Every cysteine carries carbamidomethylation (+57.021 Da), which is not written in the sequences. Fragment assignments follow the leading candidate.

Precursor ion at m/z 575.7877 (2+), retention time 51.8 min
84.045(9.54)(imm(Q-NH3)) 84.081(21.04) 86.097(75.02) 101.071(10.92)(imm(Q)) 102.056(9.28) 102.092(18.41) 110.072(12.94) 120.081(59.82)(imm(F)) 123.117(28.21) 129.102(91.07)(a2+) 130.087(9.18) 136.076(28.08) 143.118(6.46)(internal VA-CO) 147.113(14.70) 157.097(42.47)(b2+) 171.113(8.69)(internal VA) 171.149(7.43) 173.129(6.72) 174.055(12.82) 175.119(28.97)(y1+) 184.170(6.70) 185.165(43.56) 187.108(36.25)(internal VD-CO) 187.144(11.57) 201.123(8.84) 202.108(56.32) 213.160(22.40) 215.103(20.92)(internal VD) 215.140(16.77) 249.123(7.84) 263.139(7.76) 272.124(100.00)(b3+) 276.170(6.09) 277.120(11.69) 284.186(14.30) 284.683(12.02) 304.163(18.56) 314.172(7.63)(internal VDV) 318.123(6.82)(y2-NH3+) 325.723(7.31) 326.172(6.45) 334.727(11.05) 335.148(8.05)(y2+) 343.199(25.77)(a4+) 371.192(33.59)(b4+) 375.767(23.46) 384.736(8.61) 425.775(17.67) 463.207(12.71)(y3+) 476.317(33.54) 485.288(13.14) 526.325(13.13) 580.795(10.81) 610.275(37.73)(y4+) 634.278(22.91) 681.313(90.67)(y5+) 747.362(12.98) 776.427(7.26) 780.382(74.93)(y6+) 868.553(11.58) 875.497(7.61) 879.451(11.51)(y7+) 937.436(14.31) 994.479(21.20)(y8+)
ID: GVDVVAFQCR
Probability correct: 99%
Also possible: none
Modified residues: only the fixed ones
Molecular formula: C49H79N15O15S
Theoretical neutral mass: 1149.5601 Da
Precursor mass error: +0.7 ppm
Matched intensity: 51%
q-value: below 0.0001
Measured neutral mass: 1149.561 Da

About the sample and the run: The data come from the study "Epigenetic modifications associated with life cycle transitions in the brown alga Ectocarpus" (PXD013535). Sample origin: Ectocarpus siliculosus. The sample: strain: Ec32; material: histones from isolated nuclei; extract: acid-extracted histones, SDS-PAGE gel band, protease digest. Peptides were generated by digestion with trypsin. For these measurements the instrument was Q Exactive HF-X and fragmentation was done by HCD.